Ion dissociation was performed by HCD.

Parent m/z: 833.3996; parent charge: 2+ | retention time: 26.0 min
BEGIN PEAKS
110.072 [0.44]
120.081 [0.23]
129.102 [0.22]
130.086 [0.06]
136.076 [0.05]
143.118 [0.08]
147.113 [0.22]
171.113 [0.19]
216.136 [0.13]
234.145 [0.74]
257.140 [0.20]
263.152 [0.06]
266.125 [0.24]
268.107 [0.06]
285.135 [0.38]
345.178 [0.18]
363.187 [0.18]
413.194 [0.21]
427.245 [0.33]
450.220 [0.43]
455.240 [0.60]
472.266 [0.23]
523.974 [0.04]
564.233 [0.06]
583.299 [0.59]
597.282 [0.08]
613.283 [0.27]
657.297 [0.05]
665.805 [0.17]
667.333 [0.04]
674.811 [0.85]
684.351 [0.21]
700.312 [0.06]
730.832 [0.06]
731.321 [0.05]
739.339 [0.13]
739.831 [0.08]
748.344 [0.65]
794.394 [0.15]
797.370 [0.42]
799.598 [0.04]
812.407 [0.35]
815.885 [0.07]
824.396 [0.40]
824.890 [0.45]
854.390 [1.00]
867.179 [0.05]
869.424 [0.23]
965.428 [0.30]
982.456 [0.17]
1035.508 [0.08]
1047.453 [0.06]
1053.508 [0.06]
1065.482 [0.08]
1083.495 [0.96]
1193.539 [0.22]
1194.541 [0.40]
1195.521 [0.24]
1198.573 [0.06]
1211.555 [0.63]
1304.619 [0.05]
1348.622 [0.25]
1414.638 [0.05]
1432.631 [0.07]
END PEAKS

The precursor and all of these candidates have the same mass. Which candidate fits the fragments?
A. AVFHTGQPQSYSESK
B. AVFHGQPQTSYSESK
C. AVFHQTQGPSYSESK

Candidate C: AVFHQTQGPSYSESK.

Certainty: almost certain
Annotated peaks: 110.072 immonium H | 120.081 immonium F | 129.102 y1-H2O | 130.086 y1-NH3 | 136.076 immonium Y | 143.118 a2 | 147.113 y1 | 171.113 b2 | 216.136 y2-H2O | 234.145 y2 | 257.140 FH-CO internal | 266.125 HQ internal | 285.135 FH internal | 345.178 y3-H2O | 363.187 y3 | 413.194 FHQ internal | 427.245 a4 | 450.220 y4 | 455.240 b4 | 564.233 PSYSE internal | 583.299 b5 | 597.282 y11-H2O++ | 613.283 y5 | 665.805 y12-H2O++ | 674.811 y12++ | 684.351 b6 | 700.312 y6 | 739.339 y13-H2O++ | 739.831 y13-NH3++ | 748.344 y13++ | 794.394 b7-H2O | 797.370 y7 | 812.407 b7 | 824.396 precursor-H2O++ | 824.890 precursor-NH3++ | 854.390 y8 | 869.424 b8 | 965.428 y9-NH3 | 982.456 y9 | 1035.508 b10-H2O | 1053.508 b10 | 1065.482 y10-H2O | 1083.495 y10 | 1193.539 y11-H2O | 1198.573 b11-H2O | 1211.555 y11 | 1348.622 y12 | 1414.638 b13-H2O